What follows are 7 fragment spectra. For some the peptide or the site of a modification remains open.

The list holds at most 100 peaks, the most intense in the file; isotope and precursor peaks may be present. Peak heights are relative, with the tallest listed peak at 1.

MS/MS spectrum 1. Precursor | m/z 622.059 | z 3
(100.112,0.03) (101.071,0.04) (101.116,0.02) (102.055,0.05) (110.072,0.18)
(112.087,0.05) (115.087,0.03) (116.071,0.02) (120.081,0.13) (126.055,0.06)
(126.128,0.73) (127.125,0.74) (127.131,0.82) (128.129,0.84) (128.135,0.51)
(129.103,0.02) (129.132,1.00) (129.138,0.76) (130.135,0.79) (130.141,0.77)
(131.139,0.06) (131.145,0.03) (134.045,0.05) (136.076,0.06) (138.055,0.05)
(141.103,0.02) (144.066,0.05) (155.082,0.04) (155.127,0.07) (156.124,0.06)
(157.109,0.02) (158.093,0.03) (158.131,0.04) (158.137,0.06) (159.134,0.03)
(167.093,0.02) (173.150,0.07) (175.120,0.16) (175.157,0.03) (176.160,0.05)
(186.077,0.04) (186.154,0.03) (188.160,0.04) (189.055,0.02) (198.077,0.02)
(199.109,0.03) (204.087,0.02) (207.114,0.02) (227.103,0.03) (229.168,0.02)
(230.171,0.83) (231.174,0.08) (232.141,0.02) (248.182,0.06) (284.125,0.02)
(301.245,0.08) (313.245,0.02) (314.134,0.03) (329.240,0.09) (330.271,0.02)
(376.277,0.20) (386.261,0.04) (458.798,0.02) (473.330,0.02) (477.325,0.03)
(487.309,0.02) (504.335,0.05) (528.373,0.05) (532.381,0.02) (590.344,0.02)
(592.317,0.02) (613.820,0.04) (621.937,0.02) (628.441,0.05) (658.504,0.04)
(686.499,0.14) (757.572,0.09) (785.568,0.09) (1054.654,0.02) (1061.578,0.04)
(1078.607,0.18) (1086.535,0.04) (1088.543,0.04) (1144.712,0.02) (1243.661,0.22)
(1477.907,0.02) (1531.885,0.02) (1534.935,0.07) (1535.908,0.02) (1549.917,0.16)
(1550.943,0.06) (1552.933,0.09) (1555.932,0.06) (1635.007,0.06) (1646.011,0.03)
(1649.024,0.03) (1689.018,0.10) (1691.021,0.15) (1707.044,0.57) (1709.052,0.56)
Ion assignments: reporter ion 129.13, reporter ion 128.13, whole tag 230.17, reporter ion 127.13, reporter ion 130.14, reporter ion 130.14, reporter ion 129.14, reporter ion 127.13, reporter ion 126.13, reporter ion 128.14, y7 1078.61, y1 175.12, b2 686.50, imm F 120.08, a3 757.57, b3 785.57, b1 329.24, a1 301.25, whole tag iso1 231.17, y9 1534.94, reporter ion 131.14, imm R-NH3 112.09, a2 658.50, y7-NH3 1061.58, reporter ion 131.15, y1-NH3 158.09, y2 232.14, y1-H2O 157.11
Call: (tmt)-VK(tmt)VPMK(tmt)FNGR isolated at M+1
Confidence: 98%
Mods: a TMT 6/10/11-plex tag on the N-terminus, a TMT 6/10/11-plex tag on K2 and a TMT 6/10/11-plex tag on K6
Monoisotopic mass: 1862.1533 Da
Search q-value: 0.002
Species: Homo sapiens
Observed mass: 1863.155 Da (M+1 peak)

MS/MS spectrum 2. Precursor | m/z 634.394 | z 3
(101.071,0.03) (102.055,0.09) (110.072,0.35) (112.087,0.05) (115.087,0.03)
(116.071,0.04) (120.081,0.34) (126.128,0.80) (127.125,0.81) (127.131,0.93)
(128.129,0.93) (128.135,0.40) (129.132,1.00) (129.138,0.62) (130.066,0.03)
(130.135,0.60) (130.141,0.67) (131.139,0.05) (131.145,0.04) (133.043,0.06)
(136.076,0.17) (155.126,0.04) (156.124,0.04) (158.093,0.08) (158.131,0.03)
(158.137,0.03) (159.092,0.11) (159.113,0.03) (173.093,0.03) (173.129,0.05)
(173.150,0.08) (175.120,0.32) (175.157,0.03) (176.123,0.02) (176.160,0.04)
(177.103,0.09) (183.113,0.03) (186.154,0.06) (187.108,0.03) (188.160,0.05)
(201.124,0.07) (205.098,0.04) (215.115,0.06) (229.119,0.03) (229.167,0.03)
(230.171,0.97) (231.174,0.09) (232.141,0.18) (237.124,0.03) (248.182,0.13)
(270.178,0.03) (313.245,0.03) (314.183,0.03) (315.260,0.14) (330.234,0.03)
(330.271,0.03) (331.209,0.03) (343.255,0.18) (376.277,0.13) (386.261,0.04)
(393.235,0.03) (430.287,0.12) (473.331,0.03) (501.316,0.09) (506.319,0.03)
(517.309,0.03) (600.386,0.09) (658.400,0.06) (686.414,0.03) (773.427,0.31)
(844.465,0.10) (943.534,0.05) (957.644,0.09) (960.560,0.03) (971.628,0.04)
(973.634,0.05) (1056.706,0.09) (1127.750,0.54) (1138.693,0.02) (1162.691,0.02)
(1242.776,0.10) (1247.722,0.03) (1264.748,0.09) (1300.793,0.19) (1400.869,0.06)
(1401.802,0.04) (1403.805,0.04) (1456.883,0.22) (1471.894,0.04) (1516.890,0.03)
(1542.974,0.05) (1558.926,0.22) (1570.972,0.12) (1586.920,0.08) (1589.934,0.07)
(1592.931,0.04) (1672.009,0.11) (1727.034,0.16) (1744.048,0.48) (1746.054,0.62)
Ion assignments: reporter ion 129.13, whole tag 230.17, reporter ion 127.13, reporter ion 128.13, reporter ion 127.13, reporter ion 126.13, reporter ion 130.14, reporter ion 129.14, reporter ion 130.14, y9 1127.75, reporter ion 128.14, y1 175.12, b5 773.43, b10 1456.88, b8 1300.79, b1 343.26, y2 232.14, a1 315.26, b2 430.29, y10 1242.78, b6 844.47, y8 1056.71, y5 501.32, imm E 102.06, whole tag iso1 231.17, y7 957.64, y6 600.39, y1-NH3 158.09, y2-NH3 215.12, b4 658.40, b7 943.53, imm R-NH3 112.09, reporter ion 131.14, reporter ion 131.15, y3 331.21, y3-NH3 314.18, y11++ 686.41, y1 iso1 176.12
Call: (tmt)-LSVEDAVK(tmt)VGLVGR isolated at M+1
Confidence: 99%
Mods: a TMT 6/10/11-plex tag on the N-terminus and a TMT 6/10/11-plex tag on K8
Monoisotopic mass: 1899.1559 Da
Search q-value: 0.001
Species: Homo sapiens
Observed mass: 1900.160 Da (M+1 peak)

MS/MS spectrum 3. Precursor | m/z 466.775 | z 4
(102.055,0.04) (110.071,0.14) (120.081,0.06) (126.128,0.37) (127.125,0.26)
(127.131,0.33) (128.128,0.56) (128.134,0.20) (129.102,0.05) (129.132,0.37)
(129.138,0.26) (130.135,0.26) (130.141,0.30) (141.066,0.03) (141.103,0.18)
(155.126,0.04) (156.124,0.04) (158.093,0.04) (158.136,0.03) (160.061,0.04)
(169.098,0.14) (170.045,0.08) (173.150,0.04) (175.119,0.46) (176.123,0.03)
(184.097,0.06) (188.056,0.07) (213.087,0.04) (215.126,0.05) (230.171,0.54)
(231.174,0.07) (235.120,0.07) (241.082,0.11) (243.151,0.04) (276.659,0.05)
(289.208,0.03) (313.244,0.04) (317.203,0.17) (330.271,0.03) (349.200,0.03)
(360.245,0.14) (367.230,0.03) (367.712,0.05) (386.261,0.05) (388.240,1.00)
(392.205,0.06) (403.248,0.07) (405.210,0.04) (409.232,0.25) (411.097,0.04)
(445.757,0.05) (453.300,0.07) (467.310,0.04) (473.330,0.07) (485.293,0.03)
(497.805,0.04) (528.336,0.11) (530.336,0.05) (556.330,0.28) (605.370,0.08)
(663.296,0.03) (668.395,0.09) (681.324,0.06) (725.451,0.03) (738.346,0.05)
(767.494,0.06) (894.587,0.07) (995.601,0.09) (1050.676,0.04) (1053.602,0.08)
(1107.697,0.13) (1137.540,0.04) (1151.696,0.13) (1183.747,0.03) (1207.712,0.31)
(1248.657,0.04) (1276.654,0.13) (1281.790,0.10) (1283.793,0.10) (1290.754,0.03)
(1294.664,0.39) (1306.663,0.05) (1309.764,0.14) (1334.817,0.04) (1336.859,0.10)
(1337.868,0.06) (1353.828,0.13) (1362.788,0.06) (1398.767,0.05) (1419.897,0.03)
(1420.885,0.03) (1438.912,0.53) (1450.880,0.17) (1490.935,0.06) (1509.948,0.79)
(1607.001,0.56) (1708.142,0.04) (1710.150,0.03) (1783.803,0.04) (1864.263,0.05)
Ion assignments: b2 388.24, reporter ion 128.13, whole tag 230.17, y1 175.12, reporter ion 129.13, reporter ion 126.13, reporter ion 127.13, y8 1207.71, reporter ion 130.14, b4 556.33, reporter ion 129.14, reporter ion 127.13, reporter ion 130.14, y3 409.23, reporter ion 128.13, b1 317.20, imm H 110.07, a2 360.25, a4 528.34, whole tag iso1 231.17, y3-NH3 392.21, y1-NH3 158.09, y5++ 497.81, b3 485.29, y1 iso1 176.12, y9-H2O 1290.75, a1 289.21
Call: (tmt)-SAPATGGVK(succ)K(tmt)PHR
Confidence: 55%
Observed mass: 1863.071 Da

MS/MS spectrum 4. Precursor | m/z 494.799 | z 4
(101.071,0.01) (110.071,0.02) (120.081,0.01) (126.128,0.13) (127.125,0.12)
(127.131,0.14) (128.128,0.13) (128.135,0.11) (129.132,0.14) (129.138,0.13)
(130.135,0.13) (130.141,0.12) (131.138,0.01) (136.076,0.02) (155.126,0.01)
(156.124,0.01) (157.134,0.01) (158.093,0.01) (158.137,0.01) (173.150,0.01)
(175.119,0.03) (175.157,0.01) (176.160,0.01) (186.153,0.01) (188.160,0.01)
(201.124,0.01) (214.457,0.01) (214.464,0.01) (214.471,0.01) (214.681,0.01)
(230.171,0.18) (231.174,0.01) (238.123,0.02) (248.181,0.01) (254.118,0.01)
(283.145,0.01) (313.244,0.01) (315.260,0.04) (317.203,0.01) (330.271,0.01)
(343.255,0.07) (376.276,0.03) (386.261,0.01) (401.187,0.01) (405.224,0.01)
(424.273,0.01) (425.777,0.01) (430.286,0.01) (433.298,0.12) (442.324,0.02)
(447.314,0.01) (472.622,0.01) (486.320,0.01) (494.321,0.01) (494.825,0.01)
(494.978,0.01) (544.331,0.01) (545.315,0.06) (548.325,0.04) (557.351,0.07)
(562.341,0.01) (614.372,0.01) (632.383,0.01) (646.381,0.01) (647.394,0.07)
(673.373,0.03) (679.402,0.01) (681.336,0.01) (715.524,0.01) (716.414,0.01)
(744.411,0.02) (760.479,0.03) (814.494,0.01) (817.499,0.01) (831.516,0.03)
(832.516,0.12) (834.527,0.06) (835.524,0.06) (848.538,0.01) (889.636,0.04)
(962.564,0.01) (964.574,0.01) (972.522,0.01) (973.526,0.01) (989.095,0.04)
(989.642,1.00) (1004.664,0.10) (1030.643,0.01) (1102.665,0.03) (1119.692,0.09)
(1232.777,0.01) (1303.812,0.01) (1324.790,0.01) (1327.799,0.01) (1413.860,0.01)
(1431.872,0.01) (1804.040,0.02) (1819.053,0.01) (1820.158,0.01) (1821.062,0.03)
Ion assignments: whole tag 230.17, reporter ion 129.13, reporter ion 127.13, reporter ion 130.14, reporter ion 128.13, reporter ion 126.13, reporter ion 129.14, reporter ion 130.14, reporter ion 127.13, reporter ion 128.14, y4 1004.66, y5 1119.69, b3 545.32, y3 889.64, b4 673.37, y5-NH3 1102.67, y1 175.12, b5 744.41, b2 430.29, b1 317.20, imm Q 101.07, y8 1431.87, whole tag iso1 231.17, y6 1232.78, reporter ion 131.14, b7 iso1 973.53, y1-NH3 158.09, y7 1303.81, b7 972.52, y8-H2O 1413.86, a5 716.41
Call: (tmt)-SLDQAIN(deam)DK(tmt)K(tmt)R
Confidence: 99%
Mods: a TMT 6/10/11-plex tag on the N-terminus, deamidation on N7, a TMT 6/10/11-plex tag on K9 and a TMT 6/10/11-plex tag on K10
Monoisotopic mass: 1975.1671 Da
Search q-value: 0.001
Species: Homo sapiens
Observed mass: 1975.167 Da

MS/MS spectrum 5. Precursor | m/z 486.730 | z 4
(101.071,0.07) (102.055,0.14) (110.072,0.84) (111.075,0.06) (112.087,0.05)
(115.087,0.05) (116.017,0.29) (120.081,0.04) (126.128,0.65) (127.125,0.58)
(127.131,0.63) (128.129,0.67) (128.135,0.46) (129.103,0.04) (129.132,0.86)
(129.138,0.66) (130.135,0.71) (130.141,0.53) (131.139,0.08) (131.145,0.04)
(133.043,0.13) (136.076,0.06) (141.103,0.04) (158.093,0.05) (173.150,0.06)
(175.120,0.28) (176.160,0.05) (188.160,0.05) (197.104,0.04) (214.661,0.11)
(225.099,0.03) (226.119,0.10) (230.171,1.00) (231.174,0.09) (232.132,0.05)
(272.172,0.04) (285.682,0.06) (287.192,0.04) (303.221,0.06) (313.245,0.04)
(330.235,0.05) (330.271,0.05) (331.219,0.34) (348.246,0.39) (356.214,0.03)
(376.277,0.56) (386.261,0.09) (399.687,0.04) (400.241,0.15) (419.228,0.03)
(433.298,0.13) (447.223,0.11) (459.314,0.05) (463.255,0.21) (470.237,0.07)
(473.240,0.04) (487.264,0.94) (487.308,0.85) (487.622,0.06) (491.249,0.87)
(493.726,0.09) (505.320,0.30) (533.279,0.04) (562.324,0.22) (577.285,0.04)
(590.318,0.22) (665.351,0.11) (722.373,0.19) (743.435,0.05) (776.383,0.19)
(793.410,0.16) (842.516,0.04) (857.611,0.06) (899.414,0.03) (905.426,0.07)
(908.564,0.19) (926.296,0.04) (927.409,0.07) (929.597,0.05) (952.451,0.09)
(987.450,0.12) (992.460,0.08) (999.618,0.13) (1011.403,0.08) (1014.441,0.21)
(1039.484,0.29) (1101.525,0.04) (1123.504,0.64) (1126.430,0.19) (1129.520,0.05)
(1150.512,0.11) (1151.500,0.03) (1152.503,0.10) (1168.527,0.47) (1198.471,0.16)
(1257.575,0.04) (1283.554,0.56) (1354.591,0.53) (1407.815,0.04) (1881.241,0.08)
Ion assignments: whole tag 230.17, b2 491.25, reporter ion 129.13, imm H 110.07, reporter ion 130.14, reporter ion 128.13, reporter ion 129.14, reporter ion 126.13, reporter ion 127.13, reporter ion 127.13, y1 376.28, y9 1283.55, y10 1354.59, reporter ion 130.14, y8 1168.53, reporter ion 128.14, b1 331.22, y7 1039.48, b3 590.32, a3 562.32, a2 463.26, b5 776.38, imm E 102.06, imm C(cam) 133.04, y8-H2O 1150.51, y6 952.45, whole tag iso1 231.17, b7 992.46, reporter ion 131.14, b6 905.43, a1 303.22, imm H iso1 111.08, b8 1129.52, b10 1257.58, reporter ion 131.15, a8 1101.53, b2-H2O 473.24, y5-NH3++ 399.69, internal-SH-CO 197.10, internal-SH 225.10, y8-NH3 1151.50
Call: (tmt)-TC(cam)VADESHAGC(cam)EK(tmt) with a sodium ion in place of a proton (+21.982 Da); the site is not settled
Confidence: 90%
Species: Bos taurus
Observed mass: 1942.891 Da

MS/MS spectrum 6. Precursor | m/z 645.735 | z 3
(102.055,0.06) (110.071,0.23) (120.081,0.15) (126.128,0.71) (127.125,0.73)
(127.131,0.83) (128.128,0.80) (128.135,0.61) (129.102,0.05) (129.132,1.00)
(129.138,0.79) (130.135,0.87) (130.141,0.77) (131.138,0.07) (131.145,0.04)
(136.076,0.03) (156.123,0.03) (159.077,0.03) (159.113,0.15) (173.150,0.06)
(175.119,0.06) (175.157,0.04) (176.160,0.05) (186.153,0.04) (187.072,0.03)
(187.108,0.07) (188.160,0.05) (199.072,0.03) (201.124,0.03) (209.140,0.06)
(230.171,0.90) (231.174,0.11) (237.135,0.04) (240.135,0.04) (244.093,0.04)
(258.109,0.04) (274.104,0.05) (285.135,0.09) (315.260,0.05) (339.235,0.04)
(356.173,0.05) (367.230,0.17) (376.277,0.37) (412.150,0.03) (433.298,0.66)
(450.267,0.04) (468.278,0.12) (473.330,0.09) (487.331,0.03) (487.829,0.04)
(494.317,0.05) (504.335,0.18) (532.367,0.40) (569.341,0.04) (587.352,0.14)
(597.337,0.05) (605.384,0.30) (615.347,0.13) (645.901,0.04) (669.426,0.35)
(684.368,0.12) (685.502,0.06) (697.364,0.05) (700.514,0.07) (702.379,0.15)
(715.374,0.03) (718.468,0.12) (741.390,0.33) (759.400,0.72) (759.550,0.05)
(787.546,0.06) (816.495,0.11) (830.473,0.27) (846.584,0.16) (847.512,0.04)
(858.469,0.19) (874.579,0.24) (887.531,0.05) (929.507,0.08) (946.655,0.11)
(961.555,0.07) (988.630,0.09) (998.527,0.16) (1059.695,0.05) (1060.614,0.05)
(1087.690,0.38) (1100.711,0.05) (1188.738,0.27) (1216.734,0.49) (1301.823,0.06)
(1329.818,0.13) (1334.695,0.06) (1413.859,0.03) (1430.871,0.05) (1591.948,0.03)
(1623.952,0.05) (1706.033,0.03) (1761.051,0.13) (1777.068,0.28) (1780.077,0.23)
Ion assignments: reporter ion 129.13, whole tag 230.17, reporter ion 130.14, reporter ion 127.13, reporter ion 128.13, reporter ion 129.14, reporter ion 130.14, reporter ion 127.13, reporter ion 126.13, reporter ion 128.14, b7 1216.73, b6 1087.69, y1 376.28, y3 605.38, a7 1188.74, b4 874.58, y2 504.34, a4 846.58, b8 1329.82, y4 718.47, whole tag iso1 231.17, b2 700.51, reporter ion 131.14, y6 961.56, b3 787.55, imm E 102.06, a8 1301.82, y7 1060.61, a6 1059.70, b9 1430.87, a1 315.26, a3 759.55, b5++ iso1 487.83, reporter ion 131.15, y5 847.51, y10 1591.95, b5++ 487.33
Call: (tmt)-LK(tmt)SSVNELTQK(tmt) isolated at M+1
Confidence: 99%
Mods: a TMT 6/10/11-plex tag on the N-terminus, a TMT 6/10/11-plex tag on K2 and a TMT 6/10/11-plex tag on K11
Monoisotopic mass: 1933.1817 Da
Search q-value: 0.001
Species: Homo sapiens
Observed mass: 1934.183 Da (M+1 peak)

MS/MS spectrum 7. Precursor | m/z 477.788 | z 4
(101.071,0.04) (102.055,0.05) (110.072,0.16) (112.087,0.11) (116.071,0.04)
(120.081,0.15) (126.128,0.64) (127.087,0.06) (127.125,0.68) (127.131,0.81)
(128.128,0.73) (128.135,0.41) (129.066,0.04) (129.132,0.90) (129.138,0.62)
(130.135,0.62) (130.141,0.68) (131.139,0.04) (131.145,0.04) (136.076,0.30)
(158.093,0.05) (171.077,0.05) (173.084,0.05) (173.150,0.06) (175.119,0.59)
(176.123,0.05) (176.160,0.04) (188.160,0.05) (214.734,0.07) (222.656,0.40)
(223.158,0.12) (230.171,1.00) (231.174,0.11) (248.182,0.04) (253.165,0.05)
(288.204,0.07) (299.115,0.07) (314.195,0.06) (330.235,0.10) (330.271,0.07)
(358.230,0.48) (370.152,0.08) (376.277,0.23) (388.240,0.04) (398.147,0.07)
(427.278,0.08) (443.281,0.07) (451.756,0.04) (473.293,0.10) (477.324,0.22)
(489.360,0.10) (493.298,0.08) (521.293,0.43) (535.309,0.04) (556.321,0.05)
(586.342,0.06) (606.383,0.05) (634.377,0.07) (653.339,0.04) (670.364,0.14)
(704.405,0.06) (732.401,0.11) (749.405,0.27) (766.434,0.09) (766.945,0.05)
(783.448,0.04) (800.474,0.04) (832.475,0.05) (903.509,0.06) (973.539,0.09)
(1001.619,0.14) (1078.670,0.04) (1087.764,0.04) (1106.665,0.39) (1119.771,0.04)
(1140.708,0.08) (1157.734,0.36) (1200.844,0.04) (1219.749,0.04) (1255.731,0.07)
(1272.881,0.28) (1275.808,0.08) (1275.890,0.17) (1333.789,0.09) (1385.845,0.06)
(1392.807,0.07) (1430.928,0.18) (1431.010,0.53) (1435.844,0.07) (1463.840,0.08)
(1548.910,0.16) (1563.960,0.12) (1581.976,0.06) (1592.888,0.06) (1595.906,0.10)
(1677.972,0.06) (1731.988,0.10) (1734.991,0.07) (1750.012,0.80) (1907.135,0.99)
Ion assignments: whole tag 230.17, reporter ion 129.13, reporter ion 127.13, reporter ion 128.13, reporter ion 130.14, reporter ion 127.13, reporter ion 126.13, reporter ion 130.14, reporter ion 129.14, y1 175.12, b1 358.23, b2 521.29, reporter ion 128.14, y3++ 222.66, b5 1106.67, y7 1157.73, imm Y 136.08, b4 749.41, y10 1548.91, y5-NH3 670.36, y3++ iso1 223.16, imm R-NH3 112.09, whole tag iso1 231.17, a1 330.24, b7 1333.79, a2 493.30, y7-NH3 1140.71, y3-NH3 427.28, b3 634.38, y8-NH3 1255.73, y9 1385.85, y2-NH3 314.20, a3 606.38, y1-NH3 158.09, y4-NH3 556.32, y1 iso1 176.12, imm E 102.06, b6 1219.75, reporter ion 131.14, y6 800.47, a5 1078.67, imm Q 101.07, y6-NH3 783.45, reporter ion 131.15
Call: (tmt)-QYIDK(tmt)LNELRR isolated at M+2
Confidence: 99%
Mods: a TMT 6/10/11-plex tag on the N-terminus and a TMT 6/10/11-plex tag on K5
Monoisotopic mass: 1905.1202 Da
Species: Homo sapiens
Observed mass: 1907.123 Da (M+2 peak)

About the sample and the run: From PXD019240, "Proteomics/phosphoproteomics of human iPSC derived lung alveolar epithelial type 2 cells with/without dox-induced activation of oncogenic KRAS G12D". Organism(s): Homo sapiens. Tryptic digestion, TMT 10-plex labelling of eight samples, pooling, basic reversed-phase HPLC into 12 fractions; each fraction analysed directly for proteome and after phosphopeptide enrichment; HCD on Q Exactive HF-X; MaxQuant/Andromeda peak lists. For digestion, trypsin was used. The instrument in this experiment was Q Exactive HF-X. Fragments with a clear isotope pattern were recalculated as singly charged ions.